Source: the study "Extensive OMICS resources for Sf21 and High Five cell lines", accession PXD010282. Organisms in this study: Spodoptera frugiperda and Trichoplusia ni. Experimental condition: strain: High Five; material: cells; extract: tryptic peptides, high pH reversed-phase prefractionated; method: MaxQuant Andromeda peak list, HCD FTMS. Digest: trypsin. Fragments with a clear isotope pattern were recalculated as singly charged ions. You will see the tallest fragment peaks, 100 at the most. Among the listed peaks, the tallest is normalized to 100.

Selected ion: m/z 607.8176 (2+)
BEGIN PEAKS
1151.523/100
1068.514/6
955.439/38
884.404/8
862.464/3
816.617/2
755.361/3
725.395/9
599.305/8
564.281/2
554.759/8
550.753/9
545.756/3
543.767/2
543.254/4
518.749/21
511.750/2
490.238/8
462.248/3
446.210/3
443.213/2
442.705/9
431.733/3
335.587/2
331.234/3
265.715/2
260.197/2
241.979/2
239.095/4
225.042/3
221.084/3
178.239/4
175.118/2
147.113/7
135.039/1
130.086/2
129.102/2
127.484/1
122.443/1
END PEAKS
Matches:
#1 (-17.03)-QIQHHQEAIK: firm
Monoisotopic mass: 1213.6204 Da; Explained intensity: 38%; Observed mass: 1213.621 Da; Order taken from the database: Q1-Q3, H5-Q6
Matched peaks:
147.113 y1
260.197 y2
331.234 y3
725.395 y6
862.464 y7
431.733 y7^2
490.238 b4
755.361 b6
884.404 b7
442.705 b7^2
955.439 b8
1068.514 b9
129.102 y1-H2O
130.086 y1-NH3
462.248 a4
599.305 prec-NH3^2